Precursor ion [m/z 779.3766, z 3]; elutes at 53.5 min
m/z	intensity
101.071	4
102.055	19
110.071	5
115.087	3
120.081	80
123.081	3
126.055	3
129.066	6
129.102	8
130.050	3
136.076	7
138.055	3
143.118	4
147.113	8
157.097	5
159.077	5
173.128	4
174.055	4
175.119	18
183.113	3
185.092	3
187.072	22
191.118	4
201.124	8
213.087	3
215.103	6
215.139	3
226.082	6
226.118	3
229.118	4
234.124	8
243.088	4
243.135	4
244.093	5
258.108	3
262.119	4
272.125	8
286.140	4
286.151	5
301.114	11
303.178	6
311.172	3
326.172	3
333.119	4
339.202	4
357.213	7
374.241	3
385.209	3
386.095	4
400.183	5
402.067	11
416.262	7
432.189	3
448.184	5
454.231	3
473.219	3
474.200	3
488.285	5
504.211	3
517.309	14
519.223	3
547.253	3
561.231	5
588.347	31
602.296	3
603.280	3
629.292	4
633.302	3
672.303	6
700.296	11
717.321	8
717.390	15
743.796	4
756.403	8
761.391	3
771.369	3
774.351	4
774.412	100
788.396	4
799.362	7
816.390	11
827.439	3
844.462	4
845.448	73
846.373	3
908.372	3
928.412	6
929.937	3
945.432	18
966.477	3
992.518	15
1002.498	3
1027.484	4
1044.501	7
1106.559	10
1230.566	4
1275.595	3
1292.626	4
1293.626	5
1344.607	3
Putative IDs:
* VDGIW[Dioxidation]NVEVGENFAGEATLQR, 90%
Elemental formula: C101H154N28O36 | Precursor mass error: -0.0 ppm | Share of listed intensity explained: 80% | Precursor neutral mass: 2335.108 Da | Residues the ladder does not order: V1-D2, G10-E11
Fragment ions: 101.071 -> imm. Q, 102.055 -> imm. E, 120.081 -> imm. F, 129.066 -> internal AG, 129.102 -> internal VG-CO, 157.097 -> internal VG, 159.077 -> internal GE-CO, 175.119 -> y1, 187.072 -> internal GE, 201.124 -> internal VE-CO, 215.103 -> b2, 215.139 -> internal TL, 226.082 -> internal EN-H2O, 229.118 -> internal VE, 234.124 -> internal NF-CO, 244.093 -> internal EN, 258.108 -> internal AGE, 262.119 -> internal NF, 272.125 -> b3, 286.140 -> internal DGI, 286.151 -> y2-NH3, 301.114 -> internal GEN, 303.178 -> y2, 333.119 -> internal W[Dioxidation]N, 357.213 -> a4, 385.209 -> b4, 400.183 -> internal VGEN, 416.262 -> y3, 432.189 -> internal W[Dioxidation]NV, 448.184 -> internal GENF, 504.211 -> internal DGIW[Dioxidation], 517.309 -> y4, 561.231 -> internal W[Dioxidation]NVE, 588.347 -> y5, 603.280 -> b5, 700.296 -> b6-NH3, 717.321 -> b6, 717.390 -> y6, 756.403 -> y7-H2O, 774.412 -> y7, 788.396 -> a7, 799.362 -> b7-NH3, 816.390 -> b7, 827.439 -> y8-H2O, 845.448 -> y8, 928.412 -> b8-NH3, 945.432 -> b8, 992.518 -> y9, 1027.484 -> b9-NH3, 1044.501 -> b9, 1106.559 -> y10, 1230.566 -> b11, 1275.595 -> y12-NH3, 1292.626 -> y12, 1293.626 -> y12 13C, 1344.607 -> b12

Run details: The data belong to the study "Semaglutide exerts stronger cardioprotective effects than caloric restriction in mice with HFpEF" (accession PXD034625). The sample was obtained from Mus musculus. Recorded for this sample: material: blood plasma. Proteins were digested with trypsin. Fragmentation technique: HCD.